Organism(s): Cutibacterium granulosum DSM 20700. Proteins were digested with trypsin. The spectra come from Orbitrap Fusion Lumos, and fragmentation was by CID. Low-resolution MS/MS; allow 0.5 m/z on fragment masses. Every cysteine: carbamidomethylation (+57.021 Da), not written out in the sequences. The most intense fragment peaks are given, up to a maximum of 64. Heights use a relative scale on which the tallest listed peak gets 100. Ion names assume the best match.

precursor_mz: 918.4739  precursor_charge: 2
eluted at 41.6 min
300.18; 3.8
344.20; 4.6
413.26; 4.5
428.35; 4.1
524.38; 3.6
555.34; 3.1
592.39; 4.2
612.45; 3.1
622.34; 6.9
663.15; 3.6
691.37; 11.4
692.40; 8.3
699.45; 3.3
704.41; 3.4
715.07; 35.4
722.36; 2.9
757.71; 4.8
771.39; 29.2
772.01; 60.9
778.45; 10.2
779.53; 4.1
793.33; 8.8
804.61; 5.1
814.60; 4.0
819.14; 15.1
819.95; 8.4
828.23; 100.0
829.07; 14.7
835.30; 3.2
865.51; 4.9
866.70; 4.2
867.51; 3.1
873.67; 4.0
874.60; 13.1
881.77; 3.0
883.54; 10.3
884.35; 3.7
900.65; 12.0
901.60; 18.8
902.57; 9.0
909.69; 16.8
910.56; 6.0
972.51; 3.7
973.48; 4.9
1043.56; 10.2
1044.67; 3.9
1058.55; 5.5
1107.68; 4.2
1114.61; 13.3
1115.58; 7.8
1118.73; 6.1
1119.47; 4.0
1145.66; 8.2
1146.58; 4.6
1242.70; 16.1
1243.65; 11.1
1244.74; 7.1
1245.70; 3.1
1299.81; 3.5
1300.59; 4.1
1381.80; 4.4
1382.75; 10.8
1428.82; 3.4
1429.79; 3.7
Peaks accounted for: {"y_6": 722.36, "y_7": 793.33, "y_10": 1058.55, "y_11": 1145.66, "y_13": 1381.80, "b_6": 592.39, "b_7": 691.37, "b_8": 778.45, "b_10": 972.51, "b_11": 1043.56, "b_12": 1114.61, "b_13": 1242.70, "b_14": 1299.81, "b_15": 1428.82, "b_15^2+": 715.07, "b_16^2+": 771.39, "b_17^2+": 828.23, "y_6-H2O": 704.41, "b_17-H2O^2+": 819.14, "p-H2O^2+": 909.69, "b_8 iso1": 779.53, "b_11 iso1": 1044.67, "b_12 iso1": 1115.58, "y_11 iso1": 1146.58, "b_13 iso1": 1243.65, "b_15 iso1": 1429.79}
Call: GNALVHVSGHAAQGELLY (99%)
Calculated monoisotopic mass: 1834.9326 Da
Precursor mass error: +0.4 ppm
Explained intensity: 54%
Observed mass: 1834.933 Da
Residues whose order the peaks leave open: G1-V5, G9-H10